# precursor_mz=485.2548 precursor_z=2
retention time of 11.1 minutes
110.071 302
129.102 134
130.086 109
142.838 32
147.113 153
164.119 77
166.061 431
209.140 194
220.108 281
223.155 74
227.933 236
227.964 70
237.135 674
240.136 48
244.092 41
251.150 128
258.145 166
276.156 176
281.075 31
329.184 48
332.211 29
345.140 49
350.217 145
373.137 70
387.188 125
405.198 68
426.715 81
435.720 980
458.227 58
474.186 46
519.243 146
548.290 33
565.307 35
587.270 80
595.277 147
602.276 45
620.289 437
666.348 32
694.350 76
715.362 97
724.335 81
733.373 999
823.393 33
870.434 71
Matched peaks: 110.071 imm. H, 129.102 y1-H2O, 130.086 y1-NH3, 147.113 y1, 209.140 a2, 223.155 int(HL-CO), 237.135 b2, 244.092 int(NE), 251.150 int(HL), 258.145 y2-H2O, 276.156 y2, 329.184 int(LTN), 332.211 b3-H2O, 345.140 int(TNE), 350.217 b3, 373.137 int(NEE), 387.188 y3-H2O, 405.198 y3, 426.715 y7-H2O 2+, 435.720 y7 2+, 458.227 int(LTNE), 474.186 int(TNEE), 519.243 y4, 548.290 b5-NH3, 565.307 b5, 602.276 y5-H2O, 620.289 y5, 694.350 b6, 715.362 y6-H2O, 733.373 y6, 823.393 b7, 870.434 y7
Best hit: VHLTNEEK, confident
Calculated mass: 968.4927 Da
Precursor error: +2.4 ppm
Intensity explained: 79%
Bonds covered: 7 of 7
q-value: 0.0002

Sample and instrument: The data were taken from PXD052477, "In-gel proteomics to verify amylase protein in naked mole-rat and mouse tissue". Species listed for the study: Mus musculus and Heterocephalus glaber. Recorded for this sample: extract: in-gel tryptic digest. Cleaved with trypsin. The instrument was Orbitrap Exploris 480, and the fragmentation method was HCD.